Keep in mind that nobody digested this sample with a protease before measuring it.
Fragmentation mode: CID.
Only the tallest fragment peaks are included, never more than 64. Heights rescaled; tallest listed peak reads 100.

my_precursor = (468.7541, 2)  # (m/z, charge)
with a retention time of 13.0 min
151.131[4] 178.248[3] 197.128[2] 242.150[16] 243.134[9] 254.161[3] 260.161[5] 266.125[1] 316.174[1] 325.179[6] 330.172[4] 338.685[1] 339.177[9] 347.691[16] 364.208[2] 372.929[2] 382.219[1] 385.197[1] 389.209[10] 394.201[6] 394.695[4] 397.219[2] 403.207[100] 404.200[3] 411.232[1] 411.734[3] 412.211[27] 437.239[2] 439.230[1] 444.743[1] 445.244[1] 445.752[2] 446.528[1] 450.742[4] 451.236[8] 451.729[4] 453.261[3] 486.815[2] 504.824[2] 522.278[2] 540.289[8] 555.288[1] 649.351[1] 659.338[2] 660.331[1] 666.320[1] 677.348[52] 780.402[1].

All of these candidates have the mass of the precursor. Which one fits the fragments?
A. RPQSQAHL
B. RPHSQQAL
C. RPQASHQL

The answer is C, RPQASHQL. Matching the b and y ions to the spectrum gives 5 for A, 3 for B and 11 for C.

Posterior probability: 0.99
What each peak is: b7(2+) (403.21), b6 (677.35), y2-H2O (242.15), b6(2+) (339.18), y2-NH3 (243.13), b5 (540.29), b7-H2O(2+) (394.20), y2 (260.16), b6-H2O(2+) (330.17), b7-NH3(2+) (394.70), b2 (254.16), b4 (453.26), b6-H2O (659.34), b3-H2O (364.21), b5-H2O (522.28), y3 (397.22), a6 (649.35), y7 (780.40), y6-NH3 (666.32), int HQ (266.13), y5 (555.29), b3 (382.22)